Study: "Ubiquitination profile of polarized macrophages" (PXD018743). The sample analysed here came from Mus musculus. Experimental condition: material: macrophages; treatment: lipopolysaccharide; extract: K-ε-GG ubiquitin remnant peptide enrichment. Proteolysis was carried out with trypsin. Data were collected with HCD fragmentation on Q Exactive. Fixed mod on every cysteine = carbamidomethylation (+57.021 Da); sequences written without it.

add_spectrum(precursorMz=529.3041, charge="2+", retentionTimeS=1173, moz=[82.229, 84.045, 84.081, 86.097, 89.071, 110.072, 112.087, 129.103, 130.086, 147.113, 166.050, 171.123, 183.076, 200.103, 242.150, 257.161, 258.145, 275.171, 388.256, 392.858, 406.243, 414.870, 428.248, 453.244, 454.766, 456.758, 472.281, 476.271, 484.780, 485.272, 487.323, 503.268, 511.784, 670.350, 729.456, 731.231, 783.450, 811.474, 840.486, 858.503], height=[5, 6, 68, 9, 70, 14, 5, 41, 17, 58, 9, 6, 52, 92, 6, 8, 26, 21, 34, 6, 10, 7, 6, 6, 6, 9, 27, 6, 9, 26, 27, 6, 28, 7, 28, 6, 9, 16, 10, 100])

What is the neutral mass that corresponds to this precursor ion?
Using (m/z − 1.00728) × 2, the mass is 1056.594 Da.

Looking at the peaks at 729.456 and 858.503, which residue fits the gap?
Subtraction gives 129.047, which matches the residue mass of glutamate (E) (129.043).

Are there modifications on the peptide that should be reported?
Yes. The peptide carries the following: a diglycine remnant of ubiquitin on K4.

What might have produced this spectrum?
AQEK[GG]VLQK
Match confidence: almost certain

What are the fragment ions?
  84.045 imm. E-H2O
  84.081 imm. K-NH3
  86.097 imm. L/I
  129.103 y1-H2O
  130.086 y1-NH3
  147.113 y1
  183.076 b2-NH3
  200.103 b2
  242.150 int. LQ
  257.161 y2-H2O
  258.145 y2-NH3
  275.171 y2
  388.256 y3
  484.780 y7-H2O²⁺
  485.272 y7-NH3²⁺
  487.323 y4
  670.350 b5
  729.456 y5
  840.486 y6-H2O
  858.503 y6

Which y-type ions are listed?
y1, y2, y3, y4, y5 and y6.

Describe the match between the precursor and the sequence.
+0.8 ppm, based on a calculated m/z of 529.3037.